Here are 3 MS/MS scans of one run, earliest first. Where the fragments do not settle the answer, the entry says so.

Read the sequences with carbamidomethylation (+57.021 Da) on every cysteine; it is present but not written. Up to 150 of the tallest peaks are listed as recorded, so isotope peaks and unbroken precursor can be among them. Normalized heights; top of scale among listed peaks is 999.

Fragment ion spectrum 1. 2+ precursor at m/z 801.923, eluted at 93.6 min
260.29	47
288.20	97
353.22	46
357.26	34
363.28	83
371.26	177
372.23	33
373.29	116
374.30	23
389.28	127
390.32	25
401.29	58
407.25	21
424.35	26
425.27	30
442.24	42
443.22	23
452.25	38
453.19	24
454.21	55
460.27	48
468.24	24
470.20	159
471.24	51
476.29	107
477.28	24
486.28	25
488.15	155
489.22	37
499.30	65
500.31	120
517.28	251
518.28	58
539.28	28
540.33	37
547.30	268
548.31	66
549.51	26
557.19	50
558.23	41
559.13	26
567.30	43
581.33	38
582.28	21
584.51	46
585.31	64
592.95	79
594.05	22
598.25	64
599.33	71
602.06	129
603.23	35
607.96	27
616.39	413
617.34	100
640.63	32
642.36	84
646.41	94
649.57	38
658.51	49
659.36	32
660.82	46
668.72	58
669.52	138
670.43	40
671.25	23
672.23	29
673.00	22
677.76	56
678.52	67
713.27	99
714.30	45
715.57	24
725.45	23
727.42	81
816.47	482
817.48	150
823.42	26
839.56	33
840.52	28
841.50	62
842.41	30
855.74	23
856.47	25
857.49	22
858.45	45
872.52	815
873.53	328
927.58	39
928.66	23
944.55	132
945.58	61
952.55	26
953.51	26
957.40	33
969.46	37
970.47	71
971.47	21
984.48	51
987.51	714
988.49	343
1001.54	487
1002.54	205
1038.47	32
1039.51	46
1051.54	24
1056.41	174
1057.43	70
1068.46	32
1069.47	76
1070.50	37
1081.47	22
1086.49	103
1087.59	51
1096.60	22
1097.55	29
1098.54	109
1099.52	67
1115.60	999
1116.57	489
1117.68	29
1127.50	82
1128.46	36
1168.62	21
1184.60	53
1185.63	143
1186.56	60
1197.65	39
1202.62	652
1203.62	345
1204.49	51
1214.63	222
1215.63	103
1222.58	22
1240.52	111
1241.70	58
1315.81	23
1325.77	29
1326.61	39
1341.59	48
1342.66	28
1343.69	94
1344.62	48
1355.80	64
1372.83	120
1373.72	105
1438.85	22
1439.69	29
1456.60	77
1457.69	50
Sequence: no confident match

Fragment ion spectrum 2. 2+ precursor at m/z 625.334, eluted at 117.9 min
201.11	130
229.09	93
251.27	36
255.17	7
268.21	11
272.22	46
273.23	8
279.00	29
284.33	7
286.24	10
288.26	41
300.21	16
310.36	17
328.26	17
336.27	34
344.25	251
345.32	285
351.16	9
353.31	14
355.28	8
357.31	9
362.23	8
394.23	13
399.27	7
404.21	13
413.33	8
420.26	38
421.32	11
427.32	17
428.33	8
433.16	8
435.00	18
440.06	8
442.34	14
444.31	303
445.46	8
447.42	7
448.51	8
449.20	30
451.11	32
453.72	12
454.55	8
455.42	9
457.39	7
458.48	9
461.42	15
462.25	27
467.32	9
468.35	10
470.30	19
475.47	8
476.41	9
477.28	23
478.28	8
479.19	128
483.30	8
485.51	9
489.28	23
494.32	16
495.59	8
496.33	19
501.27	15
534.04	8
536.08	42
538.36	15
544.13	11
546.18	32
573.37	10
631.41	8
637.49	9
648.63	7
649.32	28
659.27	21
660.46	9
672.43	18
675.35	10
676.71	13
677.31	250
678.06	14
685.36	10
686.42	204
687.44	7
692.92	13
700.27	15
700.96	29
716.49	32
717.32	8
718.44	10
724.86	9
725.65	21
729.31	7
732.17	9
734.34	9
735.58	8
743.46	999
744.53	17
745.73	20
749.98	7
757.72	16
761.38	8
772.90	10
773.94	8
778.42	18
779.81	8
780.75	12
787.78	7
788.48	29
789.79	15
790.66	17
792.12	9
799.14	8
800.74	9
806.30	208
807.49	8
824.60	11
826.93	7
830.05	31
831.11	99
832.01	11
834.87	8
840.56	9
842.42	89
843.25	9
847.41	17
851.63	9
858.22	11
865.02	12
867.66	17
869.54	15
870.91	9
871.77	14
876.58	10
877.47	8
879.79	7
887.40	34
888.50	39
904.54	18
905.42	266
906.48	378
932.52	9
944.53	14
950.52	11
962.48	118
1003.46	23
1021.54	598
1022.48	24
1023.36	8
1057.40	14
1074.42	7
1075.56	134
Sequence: not identified

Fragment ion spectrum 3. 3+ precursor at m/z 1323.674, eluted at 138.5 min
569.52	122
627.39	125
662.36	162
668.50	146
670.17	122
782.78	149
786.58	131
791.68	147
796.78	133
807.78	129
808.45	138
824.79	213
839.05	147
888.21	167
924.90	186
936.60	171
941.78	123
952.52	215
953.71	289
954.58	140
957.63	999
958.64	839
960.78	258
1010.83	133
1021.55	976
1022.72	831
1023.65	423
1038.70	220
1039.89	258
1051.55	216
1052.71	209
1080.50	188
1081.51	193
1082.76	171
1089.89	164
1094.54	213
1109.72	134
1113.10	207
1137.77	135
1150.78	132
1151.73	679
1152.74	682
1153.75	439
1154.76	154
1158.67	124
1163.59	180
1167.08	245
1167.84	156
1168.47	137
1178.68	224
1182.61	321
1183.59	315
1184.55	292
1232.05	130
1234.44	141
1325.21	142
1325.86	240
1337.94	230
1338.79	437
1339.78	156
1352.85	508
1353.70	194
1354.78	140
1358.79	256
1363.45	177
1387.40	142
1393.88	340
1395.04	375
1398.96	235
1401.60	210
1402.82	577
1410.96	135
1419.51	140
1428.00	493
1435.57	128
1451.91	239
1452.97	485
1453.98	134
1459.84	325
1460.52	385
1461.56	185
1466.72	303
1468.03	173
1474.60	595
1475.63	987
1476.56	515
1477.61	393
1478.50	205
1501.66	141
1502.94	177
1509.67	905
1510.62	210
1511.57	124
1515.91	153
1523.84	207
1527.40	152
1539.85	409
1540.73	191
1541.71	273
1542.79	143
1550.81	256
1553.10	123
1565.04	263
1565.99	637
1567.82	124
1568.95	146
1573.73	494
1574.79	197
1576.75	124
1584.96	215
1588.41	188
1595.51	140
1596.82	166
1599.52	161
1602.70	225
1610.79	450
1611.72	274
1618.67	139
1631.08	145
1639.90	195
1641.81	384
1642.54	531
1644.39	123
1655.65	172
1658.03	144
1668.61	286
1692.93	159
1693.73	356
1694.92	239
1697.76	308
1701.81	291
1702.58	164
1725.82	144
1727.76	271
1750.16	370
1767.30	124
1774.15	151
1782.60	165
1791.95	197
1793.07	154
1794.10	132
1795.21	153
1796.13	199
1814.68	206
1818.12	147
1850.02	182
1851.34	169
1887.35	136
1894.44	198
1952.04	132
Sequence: unknown

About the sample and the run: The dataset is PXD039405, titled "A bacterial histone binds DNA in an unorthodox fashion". Experimental condition: organism: Bdellovibrio bacteriovorus; material: cells; extract: sucrose gradient top fraction (soluble cytosolic proteins); method: LTQ Orbitrap Velos, CID, 120 min stepped gradient. Proteolysis: trypsin. Fragmentation type: CID. Fragments were measured at unit resolution, so match them within 0.5 m/z.